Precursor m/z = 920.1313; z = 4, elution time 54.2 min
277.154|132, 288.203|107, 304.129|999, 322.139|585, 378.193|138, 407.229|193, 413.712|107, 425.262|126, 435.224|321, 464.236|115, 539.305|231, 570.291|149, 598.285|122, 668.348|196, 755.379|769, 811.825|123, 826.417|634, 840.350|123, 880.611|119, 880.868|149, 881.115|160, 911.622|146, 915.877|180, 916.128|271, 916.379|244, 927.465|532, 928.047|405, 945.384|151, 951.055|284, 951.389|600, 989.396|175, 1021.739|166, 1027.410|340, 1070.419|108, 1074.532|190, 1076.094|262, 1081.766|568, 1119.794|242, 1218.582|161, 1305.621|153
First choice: [Acetyl]-YLYNDC[Carbamidomethyl]PGPGQDTDC[Carbamidomethyl]REC[Carbamidomethyl]ESGSFTASENHLR
Probability: 0.90
Molecular formula: C150H221N45O58S3; Theoretical neutral mass: 3676.4889 Da; Precursor mass error: +1.9 ppm; Explained intensity: 39%; Cleavages seen: 10 of 30; From protein: Tumor necrosis factor receptor superfamily member 1A (TNFRSF1A, P19438); Position in protein: 67-97
Labelled peaks:
277.154|132 "unknown", 288.203|107 "y2", 304.129|999 "unknown", 322.139|585 "unknown", 378.193|138 "y6²⁺", 407.229|193 "unknown", 413.712|107 "y7²⁺", 425.262|126 "y3", 435.224|321 "unknown", 464.236|115 "y8²⁺", 539.305|231 "y4", 570.291|149 "unknown", 598.285|122 "unknown", 668.348|196 "y5", 755.379|769 "y6", 811.825|123 "unknown", 826.417|634 "y7", 840.350|123 "unknown", 880.611|119 "unknown", 880.868|149 "unknown", 881.115|160 "unknown", 911.622|146 "unknown", 915.877|180 "precursor-NH3⁴⁺", 916.128|271 "precursor-NH3⁴⁺ 13C", 916.379|244 "precursor-NH3⁴⁺ 13C2", 927.465|532 "y8", 928.047|405 "unknown", 945.384|151 "unknown", 951.055|284 "unknown", 951.389|600 "unknown", 989.396|175 "unknown", 1021.739|166 "unknown", 1027.410|340 "unknown", 1070.419|108 "unknown", 1074.532|190 "y9", 1076.094|262 "unknown", 1081.766|568 "unknown", 1119.794|242 "unknown", 1218.582|161 "y11", 1305.621|153 "y12"

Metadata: Sample source (organism): Homo sapiens. Sample details: strain: A549; material: cells; treatment: TNF-alpha; extract: FLAG-TNF receptor complex pull-down, in-gel digestion; method: SILAC labelling; fraction: 6. Dissociation method: HCD.